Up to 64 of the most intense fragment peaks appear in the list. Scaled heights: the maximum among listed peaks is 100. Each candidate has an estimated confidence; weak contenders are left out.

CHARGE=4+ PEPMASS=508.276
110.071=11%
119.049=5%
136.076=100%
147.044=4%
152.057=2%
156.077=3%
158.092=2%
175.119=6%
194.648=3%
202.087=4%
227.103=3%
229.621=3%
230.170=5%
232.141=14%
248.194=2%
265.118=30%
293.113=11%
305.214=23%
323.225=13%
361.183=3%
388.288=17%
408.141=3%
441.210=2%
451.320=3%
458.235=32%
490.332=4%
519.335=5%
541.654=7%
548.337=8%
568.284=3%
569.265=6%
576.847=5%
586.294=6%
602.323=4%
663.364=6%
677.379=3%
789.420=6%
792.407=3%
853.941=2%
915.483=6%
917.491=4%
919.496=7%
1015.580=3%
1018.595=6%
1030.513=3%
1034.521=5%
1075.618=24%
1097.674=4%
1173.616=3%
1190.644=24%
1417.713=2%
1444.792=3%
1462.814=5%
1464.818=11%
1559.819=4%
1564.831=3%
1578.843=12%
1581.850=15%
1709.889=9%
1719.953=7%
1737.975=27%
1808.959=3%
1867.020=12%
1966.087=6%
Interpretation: YEDK[TMTpro]DGK[TMTpro]QPEGR
Probability correct: 99%
Calculated mass: 2029.0726 Da
Bond coverage: 11 of 11
Source protein: Aflatoxin B1 aldehyde reductase member 2 (Akr7a2, Q8CG45)
Residues: 247-258
Taxon: Rattus norvegicus
Observed mass: 2029.075 Da
Peak identities:
- immonium Y, 136.08
- y4, 458.24
- a2, 265.12
- y10, 1737.98
- y7, 1075.62
- y8, 1190.64
- tag ion, 305.21
- y2, 232.14
- y11, 1867.02
- b2, 293.11
- int. DK[TMTpro], 548.34
- y10-H2O, 1719.95
- y9(3+), 541.65
- int. DK[TMTpro]D, 663.36
- y5-NH3, 569.27
- y1, 175.12
- y5, 586.29
- y6, 1018.60
- int. GK[TMTpro], 490.33
- y8-NH3, 1173.62
- y5-H2O, 568.28
- b7, 1444.79
- int. EDK[TMTpro]D, 792.41
- int. PE, 227.10
- y3, 361.18
- b3, 408.14
- int. EDK[TMTpro], 677.38
- y4(2+), 229.62
- y4-NH3, 441.21
- y1-NH3, 158.09

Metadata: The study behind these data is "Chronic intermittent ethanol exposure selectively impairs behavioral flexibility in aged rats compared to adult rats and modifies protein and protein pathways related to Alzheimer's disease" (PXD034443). The sample analysed here came from Rattus norvegicus. Experimental condition: material: hippocampus; time: aged (70 weeks old at start); tmt mix: ethanol gavage and water gavage rats; fraction: 14. Proteolysis: trypsin. The instrument in this experiment was Q Exactive HF.